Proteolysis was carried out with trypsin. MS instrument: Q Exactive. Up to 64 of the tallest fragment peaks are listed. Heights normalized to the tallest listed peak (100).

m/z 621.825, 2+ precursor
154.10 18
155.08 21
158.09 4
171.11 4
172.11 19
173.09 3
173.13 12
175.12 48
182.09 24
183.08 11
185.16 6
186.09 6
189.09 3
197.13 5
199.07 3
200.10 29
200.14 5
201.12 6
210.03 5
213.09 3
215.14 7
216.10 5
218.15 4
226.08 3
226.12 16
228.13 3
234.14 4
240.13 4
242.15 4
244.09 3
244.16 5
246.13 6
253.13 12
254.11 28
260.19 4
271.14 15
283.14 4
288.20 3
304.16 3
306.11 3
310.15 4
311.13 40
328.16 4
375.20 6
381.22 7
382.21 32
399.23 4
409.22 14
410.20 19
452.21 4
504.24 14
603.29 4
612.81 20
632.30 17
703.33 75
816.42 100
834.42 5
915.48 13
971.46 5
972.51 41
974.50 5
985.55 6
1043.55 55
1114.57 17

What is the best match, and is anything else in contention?
QAAGVIAQEAER
Confidence: confident
Close rivals: none in contention

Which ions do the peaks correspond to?
y1-17: 158.09
a2: 172.11
y1: 175.12
b2-18: 182.09
b2-17: 183.08
b2: 200.10
int AGV: 228.13
b3-18: 253.13
b3-17: 254.11
b3: 271.14
y2: 304.16
b4-18: 310.15
b4-17: 311.13
b4: 328.16
y3: 375.20
b5-18: 409.22
b5-17: 410.20
y4: 504.24
precursor-18^2: 612.81
y5: 632.30
y6: 703.33
y7: 816.42
y8: 915.48
y9: 972.51
y10: 1043.55
y11: 1114.57

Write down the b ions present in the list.
b2, b3 and b4.